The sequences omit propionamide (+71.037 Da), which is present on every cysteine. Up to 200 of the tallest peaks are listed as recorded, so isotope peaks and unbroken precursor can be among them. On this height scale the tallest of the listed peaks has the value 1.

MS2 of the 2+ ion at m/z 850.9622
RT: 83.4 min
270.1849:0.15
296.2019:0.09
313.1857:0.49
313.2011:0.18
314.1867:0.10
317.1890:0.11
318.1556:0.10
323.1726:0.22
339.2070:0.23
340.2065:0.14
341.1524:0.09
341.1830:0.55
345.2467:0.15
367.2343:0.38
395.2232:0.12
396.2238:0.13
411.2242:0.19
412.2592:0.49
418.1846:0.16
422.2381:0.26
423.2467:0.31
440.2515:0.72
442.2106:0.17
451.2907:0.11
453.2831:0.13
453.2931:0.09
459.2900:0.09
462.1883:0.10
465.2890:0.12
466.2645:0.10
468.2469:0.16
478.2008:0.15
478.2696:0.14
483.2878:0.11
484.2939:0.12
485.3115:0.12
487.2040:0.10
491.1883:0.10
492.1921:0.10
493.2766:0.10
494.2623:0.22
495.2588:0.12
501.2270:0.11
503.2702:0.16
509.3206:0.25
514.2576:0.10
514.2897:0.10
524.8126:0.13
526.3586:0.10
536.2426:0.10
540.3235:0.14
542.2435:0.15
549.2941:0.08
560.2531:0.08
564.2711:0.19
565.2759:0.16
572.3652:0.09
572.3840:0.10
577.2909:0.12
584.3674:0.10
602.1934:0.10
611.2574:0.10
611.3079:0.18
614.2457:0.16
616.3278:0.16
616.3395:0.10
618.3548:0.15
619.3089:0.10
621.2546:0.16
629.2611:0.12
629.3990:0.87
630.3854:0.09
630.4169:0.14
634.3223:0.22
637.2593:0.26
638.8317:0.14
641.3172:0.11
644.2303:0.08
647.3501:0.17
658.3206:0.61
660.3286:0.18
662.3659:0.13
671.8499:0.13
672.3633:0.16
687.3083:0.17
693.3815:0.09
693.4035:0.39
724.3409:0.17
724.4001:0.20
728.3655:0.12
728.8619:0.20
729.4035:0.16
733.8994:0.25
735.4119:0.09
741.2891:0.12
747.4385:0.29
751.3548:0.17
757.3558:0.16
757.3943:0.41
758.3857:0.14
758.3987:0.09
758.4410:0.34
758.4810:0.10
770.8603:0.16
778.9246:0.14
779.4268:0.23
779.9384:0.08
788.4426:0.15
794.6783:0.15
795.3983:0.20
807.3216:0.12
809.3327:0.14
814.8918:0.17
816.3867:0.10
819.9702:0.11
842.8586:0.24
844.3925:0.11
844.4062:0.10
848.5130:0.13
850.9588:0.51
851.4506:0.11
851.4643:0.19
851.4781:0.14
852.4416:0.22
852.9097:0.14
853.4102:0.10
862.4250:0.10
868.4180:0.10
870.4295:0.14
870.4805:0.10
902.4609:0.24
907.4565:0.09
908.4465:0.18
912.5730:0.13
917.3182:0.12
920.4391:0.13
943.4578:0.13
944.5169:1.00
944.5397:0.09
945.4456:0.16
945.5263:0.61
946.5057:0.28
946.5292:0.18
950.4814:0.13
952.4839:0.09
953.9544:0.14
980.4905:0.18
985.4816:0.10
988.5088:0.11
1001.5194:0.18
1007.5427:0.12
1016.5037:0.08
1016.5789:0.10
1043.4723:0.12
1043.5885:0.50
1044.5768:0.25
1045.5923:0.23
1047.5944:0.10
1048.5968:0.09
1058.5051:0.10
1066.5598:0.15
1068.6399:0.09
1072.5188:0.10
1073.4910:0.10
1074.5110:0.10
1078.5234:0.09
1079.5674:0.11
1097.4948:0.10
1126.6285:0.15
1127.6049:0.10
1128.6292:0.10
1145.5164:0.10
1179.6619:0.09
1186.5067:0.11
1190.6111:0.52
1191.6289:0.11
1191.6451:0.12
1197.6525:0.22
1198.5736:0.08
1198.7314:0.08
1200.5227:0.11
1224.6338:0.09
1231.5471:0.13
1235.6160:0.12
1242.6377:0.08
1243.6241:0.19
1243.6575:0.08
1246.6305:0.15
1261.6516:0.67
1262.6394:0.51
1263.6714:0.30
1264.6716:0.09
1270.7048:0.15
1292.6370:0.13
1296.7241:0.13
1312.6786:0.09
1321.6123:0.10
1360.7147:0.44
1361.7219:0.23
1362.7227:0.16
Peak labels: 313.1857 a4 | 314.1867 a4 isotope | 323.1726 b4-H2O | 341.1830 b4 | 345.2467 y3 | 367.2343 int. PVVA | 422.2381 b5-H2O | 440.2515 b5 | 459.2900 y4 | 493.2766 b6-H2O | 572.3840 y5 | 629.3990 y6 | 658.3206 b7 | 671.8499 y12-H2O++ | 672.3633 y12-NH3++ | 757.3943 b8 | 758.3987 b8 isotope | 758.4410 y7 | 778.9246 y14++ | 779.4268 y14++ isotope | 850.9588 parent++ | 851.4643 parent++ isotope | 943.4578 b9 | 944.5169 y8 | 945.5263 y8 isotope | 946.5292 y8 2nd isotope | 1043.5885 y9 | 1072.5188 b10 | 1126.6285 y10-CH4SO | 1190.6111 y10 | 1197.6525 y11-CH4SO | 1242.6377 b12 | 1243.6575 y11-H2O | 1261.6516 y11 | 1296.7241 y12-CH4SO | 1360.7147 y12 | 1361.7219 y12 isotope | 1362.7227 y12 2nd isotope
Peptide call: SGPVVAM[+15.9949]VWEGLNVVK
Probability: 99%
Formula: C77H125N19O22S | Share of listed intensity explained: 34% | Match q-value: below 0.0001 | Stretches of unproven order: S1-G2, P3-V4, V14-K16

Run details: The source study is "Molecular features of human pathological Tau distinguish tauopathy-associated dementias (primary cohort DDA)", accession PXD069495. Material from Homo sapiens was analysed. Digestion: trypsin. Mass spectrometer: timsTOF Pro.